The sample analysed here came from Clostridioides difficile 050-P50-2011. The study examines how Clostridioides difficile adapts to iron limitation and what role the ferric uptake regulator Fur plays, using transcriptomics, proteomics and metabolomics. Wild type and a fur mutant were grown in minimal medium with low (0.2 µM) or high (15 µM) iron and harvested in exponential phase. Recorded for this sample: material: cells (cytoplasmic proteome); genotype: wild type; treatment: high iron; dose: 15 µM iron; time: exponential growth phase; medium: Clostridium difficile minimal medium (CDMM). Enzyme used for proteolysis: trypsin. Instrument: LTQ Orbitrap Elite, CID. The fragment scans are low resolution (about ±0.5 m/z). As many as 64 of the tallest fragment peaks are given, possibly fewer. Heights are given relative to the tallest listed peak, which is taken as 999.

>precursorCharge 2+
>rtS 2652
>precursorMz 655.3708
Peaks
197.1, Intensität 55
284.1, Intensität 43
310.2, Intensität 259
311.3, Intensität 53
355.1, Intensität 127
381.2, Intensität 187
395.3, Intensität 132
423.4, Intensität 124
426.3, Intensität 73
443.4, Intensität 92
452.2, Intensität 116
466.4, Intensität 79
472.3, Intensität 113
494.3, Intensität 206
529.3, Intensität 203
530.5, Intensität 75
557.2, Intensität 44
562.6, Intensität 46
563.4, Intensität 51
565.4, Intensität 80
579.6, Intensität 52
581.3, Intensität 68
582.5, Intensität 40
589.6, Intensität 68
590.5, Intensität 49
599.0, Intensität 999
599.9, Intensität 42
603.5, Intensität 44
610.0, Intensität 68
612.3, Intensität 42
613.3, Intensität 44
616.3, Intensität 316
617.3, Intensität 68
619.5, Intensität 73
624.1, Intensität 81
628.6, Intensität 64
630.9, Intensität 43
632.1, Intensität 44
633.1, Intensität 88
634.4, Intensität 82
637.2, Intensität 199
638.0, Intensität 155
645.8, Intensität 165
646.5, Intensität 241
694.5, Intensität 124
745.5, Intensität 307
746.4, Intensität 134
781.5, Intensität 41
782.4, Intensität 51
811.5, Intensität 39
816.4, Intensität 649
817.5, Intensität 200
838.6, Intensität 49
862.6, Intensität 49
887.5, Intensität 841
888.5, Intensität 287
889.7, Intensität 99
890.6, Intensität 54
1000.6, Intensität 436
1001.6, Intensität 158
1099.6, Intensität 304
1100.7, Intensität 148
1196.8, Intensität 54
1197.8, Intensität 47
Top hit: IPVIAAESGPVEK, confident
Formula: C59H100N14O19 | Error: -1.4 ppm | Matched intensity: 70% | Cleavages seen: 9 of 12 | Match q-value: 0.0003
What each peak is: 599.0 is y12^2; 887.5 is y9; 816.4 is y8; 1000.6 is y10; 616.3 is y6; 745.5 is y7; 1099.6 is y11; 888.5 is y9 isotope; 310.2 is b3; 646.5 is parent-H2O^2; 494.3 is b5; 529.3 is y5; 817.5 is y8 isotope; 1001.6 is y10 isotope; 1100.7 is y11 isotope; 746.4 is y7 isotope; 395.3 is a4; 423.4 is b4; 694.5 is b7; 472.3 is y4; 565.4 is b6; 466.4 is a5; 617.3 is y6 isotope; 1196.8 is y12; 838.6 is b9; 1197.8 is y12 isotope; 781.5 is b8